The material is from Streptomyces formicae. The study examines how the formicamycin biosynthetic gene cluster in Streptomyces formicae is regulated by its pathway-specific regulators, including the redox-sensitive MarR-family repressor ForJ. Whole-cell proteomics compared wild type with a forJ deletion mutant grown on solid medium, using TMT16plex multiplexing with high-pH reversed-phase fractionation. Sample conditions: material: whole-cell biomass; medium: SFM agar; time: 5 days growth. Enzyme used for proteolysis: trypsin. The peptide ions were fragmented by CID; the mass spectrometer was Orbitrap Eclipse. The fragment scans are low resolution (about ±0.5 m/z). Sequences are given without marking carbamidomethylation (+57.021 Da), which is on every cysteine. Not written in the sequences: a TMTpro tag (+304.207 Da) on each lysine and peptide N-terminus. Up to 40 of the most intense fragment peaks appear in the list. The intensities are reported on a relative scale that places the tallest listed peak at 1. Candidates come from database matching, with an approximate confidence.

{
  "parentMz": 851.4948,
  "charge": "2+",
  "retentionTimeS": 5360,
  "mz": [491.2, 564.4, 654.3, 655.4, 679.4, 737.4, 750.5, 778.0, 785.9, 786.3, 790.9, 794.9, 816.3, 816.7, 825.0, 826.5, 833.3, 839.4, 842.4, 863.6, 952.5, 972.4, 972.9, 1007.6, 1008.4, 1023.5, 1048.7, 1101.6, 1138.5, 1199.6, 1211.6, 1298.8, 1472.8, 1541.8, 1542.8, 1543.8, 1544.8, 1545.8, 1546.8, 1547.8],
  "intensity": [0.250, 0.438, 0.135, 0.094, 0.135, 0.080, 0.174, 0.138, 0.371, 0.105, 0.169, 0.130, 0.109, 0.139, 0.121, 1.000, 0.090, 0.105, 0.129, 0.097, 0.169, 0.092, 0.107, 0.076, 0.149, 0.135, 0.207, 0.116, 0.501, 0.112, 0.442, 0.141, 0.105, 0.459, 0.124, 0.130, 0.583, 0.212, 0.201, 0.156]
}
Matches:
#1 WYGQLADKL	almost certain, 99%
Mods: only the fixed ones; Mass error: +0.2 ppm; Explained intensity: 40%; Bond coverage: 7 of 8; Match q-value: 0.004; Species: Streptomyces formicae; Measured neutral mass: 1700.975 Da; Specificity: one end was not made by the enzyme; Order not shown by the fragments: G3-Q4
Annotated peaks: y2+ +KL at 564.4; y3+ +D at 679.4; y4+ +A at 750.5; y5+ +L at 863.6; y7+ +GQ at 1048.7; y8+ +Y at 1211.6; b1+ +W at 491.2; b2+ +Y at 654.3; b4+ +GQ at 839.4; b5+ +L at 952.5; b6+ +A at 1023.5; b7+ +D at 1138.5; b8++ +K at 785.9; p-H2O++ at 842.4